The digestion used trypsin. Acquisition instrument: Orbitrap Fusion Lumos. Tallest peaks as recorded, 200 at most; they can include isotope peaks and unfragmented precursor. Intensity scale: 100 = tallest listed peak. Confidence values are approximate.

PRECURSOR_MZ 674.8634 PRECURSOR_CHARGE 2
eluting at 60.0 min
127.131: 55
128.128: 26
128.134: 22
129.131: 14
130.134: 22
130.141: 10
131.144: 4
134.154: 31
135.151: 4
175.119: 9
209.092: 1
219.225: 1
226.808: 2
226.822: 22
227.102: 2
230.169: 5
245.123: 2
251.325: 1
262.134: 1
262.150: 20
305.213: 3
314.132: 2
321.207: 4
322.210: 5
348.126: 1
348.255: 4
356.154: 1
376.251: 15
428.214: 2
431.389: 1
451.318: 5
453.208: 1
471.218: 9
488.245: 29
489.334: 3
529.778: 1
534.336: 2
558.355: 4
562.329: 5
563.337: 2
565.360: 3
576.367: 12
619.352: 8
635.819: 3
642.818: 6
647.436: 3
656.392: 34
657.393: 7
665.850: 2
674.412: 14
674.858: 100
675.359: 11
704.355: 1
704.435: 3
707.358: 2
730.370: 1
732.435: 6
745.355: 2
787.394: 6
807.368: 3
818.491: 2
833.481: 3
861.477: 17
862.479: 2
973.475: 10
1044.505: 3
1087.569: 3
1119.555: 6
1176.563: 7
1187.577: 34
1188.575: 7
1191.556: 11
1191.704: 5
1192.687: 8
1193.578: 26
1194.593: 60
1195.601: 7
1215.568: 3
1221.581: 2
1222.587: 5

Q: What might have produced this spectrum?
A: {"(tmtpro)-AWGLEPESR": "99%"}

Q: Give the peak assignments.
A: {"175.12": "y1", "262.15": "y2", "488.25": "y4", "730.37": "y6", "787.39": "y7", "973.48": "y8", "376.25": "b1", "562.33": "b2", "619.35": "b3", "732.44": "b4", "861.48": "b5", "1087.57": "b7", "245.12": "y2-NH3", "471.22": "y4-NH3", "348.26": "a1", "534.34": "a2", "704.44": "a4", "833.48": "a5", "665.85": "parent-H2O^2+", "674.86": "parent^2+", "314.13": "PES internal", "305.21": "whole tag", "127.13": "tag reporter", "128.13": "tag reporter", "128.13": "tag reporter", "129.13": "tag reporter", "130.13": "tag reporter", "130.14": "tag reporter", "131.14": "tag reporter", "134.15": "tag reporter", "135.15": "tag reporter", "563.34": "b2 13C", "675.36": "parent^2+ 13C", "862.48": "b5 13C"}

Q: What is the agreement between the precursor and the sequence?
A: The computed m/z is 674.8627; the error is therefore +1.1 ppm.